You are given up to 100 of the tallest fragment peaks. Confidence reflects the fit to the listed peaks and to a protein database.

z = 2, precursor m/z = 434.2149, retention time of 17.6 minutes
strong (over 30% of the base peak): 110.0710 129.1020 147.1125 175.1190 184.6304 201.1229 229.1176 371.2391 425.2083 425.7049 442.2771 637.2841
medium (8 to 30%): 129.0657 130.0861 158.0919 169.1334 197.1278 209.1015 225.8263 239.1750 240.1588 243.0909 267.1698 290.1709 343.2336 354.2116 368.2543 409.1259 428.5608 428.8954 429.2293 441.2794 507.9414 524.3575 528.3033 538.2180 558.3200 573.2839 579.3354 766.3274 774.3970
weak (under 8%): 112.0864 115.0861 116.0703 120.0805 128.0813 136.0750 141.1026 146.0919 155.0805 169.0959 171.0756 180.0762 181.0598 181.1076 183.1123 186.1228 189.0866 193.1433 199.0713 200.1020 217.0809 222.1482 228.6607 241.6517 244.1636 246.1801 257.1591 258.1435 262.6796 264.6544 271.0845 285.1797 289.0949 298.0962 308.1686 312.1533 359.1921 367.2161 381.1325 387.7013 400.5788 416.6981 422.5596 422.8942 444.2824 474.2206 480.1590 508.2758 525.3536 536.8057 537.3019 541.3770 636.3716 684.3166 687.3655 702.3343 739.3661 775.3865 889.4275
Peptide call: QC[Carbamidomethyl]HAPVR, high, 98%
Chemical formula: C35H58N14O10S
From protein: Bromodomain-containing protein 7 (BRD7, Q9NPI1)
Location: 106-112
Termini: one end was not made by the enzyme
Annotation: 110.0710 Imm-H, 112.0864 Imm-R-NH3, 158.0919 y1-NH3, 175.1190 y1, 257.1591 y2-NH3, 271.0845 b2-H2O, 289.0949 b2, 290.1709 y5²⁺, 354.2116 y3-NH3, 371.2391 y3, 409.1259 b3-NH3, 425.2083 precursor-H2O²⁺, 425.7049 precursor-NH3²⁺, 442.2771 y4, 579.3354 y5, 739.3661 y6

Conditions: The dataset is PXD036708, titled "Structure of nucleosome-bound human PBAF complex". Sample organism: Homo sapiens. The sample: strain: Expi293F; material: purified recombinant PBAF complex bound to acetylated nucleosome; treatment: DSS cross-linking with ADP-BeF3. The proteins were cleaved with trypsin. For these measurements the instrument was Q Exactive and fragmentation was done by HCD.